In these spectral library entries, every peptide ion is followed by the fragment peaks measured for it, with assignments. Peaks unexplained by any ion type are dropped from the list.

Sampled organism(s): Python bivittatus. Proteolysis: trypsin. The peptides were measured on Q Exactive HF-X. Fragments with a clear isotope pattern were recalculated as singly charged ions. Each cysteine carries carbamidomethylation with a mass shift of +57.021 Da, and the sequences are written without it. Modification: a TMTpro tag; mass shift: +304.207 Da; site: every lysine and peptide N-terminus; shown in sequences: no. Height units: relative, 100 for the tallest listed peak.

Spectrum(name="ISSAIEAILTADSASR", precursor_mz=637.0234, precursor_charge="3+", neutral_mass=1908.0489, mass_to_charge=[112.087, 157.134, 158.093, 173.092, 175.119, 185.129, 197.128, 201.087, 215.139, 243.134, 245.125, 262.151, 288.119, 305.215, 314.172, 333.189, 390.304, 402.209, 418.299, 420.220, 505.331, 535.247, 574.351, 592.361, 606.284, 635.405, 645.388, 663.399, 689.321, 707.331, 776.483, 802.405, 820.415, 905.525, 915.487, 933.499, 976.563, 1004.534, 1089.647, 1133.576], intensity=[2, 5, 3, 4, 16, 5, 2, 5, 4, 12, 4, 5, 2, 3, 4, 2, 3, 3, 17, 36, 3, 18, 9, 13, 31, 6, 19, 100, 3, 66, 71, 7, 58, 60, 2, 19, 57, 13, 5, 7], label=["imm. R-NH3", "internal AI-CO", "y1-NH3", "internal TA", "y1", "internal AI", "internal LT-H2O", "internal EA", "internal LT", "internal IE", "y2-NH3", "y2", "internal TAD", "cleaved tag", "internal AIE", "y3", "a1", "y4-H2O", "b1", "y4", "b2", "y5", "b3-H2O", "b3", "y6", "a4", "b4-H2O", "b4", "y7-H2O", "y7", "b5", "y8-H2O", "y8", "b6", "y9-H2O", "y9", "b7", "y10", "b8", "y11"])
Estimated probability: 99%